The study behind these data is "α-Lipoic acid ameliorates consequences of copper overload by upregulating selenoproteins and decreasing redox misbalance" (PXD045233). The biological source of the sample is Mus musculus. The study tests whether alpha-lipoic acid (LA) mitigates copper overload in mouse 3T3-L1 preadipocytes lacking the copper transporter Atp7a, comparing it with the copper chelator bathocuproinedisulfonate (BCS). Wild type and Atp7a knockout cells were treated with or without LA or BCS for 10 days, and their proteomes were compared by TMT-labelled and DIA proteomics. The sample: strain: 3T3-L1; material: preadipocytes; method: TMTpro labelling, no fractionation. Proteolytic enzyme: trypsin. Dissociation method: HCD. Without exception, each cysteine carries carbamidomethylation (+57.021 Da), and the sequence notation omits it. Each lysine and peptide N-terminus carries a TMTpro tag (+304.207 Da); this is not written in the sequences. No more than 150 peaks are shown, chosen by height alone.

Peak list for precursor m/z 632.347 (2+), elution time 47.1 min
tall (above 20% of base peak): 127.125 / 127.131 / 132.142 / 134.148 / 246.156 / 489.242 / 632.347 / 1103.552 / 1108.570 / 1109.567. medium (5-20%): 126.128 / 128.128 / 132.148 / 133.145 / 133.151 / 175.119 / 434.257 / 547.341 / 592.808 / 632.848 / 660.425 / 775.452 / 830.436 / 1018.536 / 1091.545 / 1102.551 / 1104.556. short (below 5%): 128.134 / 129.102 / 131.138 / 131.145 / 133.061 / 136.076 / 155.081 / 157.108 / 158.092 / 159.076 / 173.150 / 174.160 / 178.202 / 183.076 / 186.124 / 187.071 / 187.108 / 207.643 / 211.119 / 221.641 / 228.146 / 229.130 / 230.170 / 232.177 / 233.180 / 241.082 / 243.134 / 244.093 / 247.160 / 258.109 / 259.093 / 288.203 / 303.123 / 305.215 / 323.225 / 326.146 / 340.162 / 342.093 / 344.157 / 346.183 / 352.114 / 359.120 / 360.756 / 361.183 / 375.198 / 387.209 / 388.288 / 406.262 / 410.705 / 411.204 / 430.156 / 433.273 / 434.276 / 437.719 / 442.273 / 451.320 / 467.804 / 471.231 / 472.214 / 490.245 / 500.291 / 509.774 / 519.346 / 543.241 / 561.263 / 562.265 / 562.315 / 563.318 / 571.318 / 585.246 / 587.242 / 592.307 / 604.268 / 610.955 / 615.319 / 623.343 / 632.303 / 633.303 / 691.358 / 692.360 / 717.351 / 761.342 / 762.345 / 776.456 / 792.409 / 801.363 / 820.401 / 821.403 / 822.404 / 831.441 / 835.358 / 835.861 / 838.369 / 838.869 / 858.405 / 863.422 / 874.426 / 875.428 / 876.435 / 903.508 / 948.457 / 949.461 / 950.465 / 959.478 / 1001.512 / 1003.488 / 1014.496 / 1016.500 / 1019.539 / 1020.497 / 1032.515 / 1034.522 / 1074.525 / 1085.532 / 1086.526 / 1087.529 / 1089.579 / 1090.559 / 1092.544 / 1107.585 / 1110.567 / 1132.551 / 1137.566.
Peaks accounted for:
  175.12 y1
  246.16 y2
  361.18 y3
  489.24 y4
  604.27 y5
  717.35 y6
  830.44 y7
  434.26 b1
  547.34 b2
  660.43 b3
  775.45 b4
  903.51 b5
  1018.54 b6
  1089.58 b7
  157.11 y1-18
  158.09 y1-17
  228.15 y2-18
  229.13 y2-17
  344.16 y3-17
  471.23 y4-18
  472.21 y4-17
  587.24 y5-17
  1001.51 b6-17
  406.26 a1
  519.35 a2
  623.34 precursor-18^2+
  632.35 precursor^2+
  159.08 int. DA-28
  187.07 int. DA
  244.09 int. DQ
  359.12 int. DQD
  430.16 int. DQDA
  305.22 whole tag
  126.13 reporter
  127.13 reporter
  127.13 reporter
  128.13 reporter
  128.13 reporter
  131.14 reporter
  131.15 reporter
  132.14 reporter
  132.15 reporter
  133.15 reporter
  133.15 reporter
  134.15 reporter
  247.16 y2 13C
  490.25 y4 13C
  632.85 precursor^2+ 13C
  776.46 b4 13C
  831.44 y7 13C
  1019.54 b6 13C
Leading candidate: ELIDQDAR [99%]
PTMs: only the fixed ones | Bond coverage: 7 of 7 | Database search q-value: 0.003 | Precursor neutral mass: 1262.679 Da | Termini: one end was not made by the enzyme | Residues the ladder does not order: none